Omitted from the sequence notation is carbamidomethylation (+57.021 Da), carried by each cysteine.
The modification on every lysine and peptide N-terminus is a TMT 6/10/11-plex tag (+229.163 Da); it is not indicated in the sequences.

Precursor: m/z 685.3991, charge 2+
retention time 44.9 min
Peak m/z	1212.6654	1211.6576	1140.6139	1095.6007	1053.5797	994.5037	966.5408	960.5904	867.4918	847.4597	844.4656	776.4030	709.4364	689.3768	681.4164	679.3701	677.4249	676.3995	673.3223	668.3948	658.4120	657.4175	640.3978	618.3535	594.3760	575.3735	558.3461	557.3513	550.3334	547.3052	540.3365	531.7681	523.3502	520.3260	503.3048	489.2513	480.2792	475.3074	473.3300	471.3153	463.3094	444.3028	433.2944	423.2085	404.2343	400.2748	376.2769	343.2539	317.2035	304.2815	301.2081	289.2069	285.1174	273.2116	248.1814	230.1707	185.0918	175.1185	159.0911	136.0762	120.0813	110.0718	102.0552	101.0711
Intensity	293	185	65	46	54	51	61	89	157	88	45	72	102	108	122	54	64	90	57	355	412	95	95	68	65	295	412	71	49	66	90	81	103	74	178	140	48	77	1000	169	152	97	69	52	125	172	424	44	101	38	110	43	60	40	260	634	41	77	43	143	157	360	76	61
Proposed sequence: SSVWSAFK - firm, 99%
Mods: only the fixed ones | Chemical formula: C59[13C]8H102N12[15N]2O16 | Monoisotopic mass: 1368.7807 Da | Bonds covered: 7 of 7 | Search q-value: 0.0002 | Protein's organism: Rattus norvegicus | Observed mass: 1368.784 Da
Peak identities: 230.17 tag ion; 376.28 y1; 503.30 b3; 867.49 y5; 120.08 imm. F; 404.23 b2; 681.42 y4; 689.38 b4; 523.35 y2; 317.20 b1; 676.40 p-H2O++; 847.46 b6; 475.31 a3; 776.40 b5; 594.38 y3; 1053.58 y7; 994.50 b7; 289.21 a1; 159.09 imm. W

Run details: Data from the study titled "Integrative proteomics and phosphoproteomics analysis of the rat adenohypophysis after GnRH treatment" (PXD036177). Source species: Rattus norvegicus. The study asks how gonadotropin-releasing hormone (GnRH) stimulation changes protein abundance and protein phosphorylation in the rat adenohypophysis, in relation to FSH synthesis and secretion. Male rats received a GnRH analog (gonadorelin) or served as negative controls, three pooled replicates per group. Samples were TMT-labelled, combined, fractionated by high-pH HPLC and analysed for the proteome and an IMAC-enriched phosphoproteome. Proteins were digested with trypsin. For these measurements the instrument was Q Exactive HF and fragmentation was done by HCD.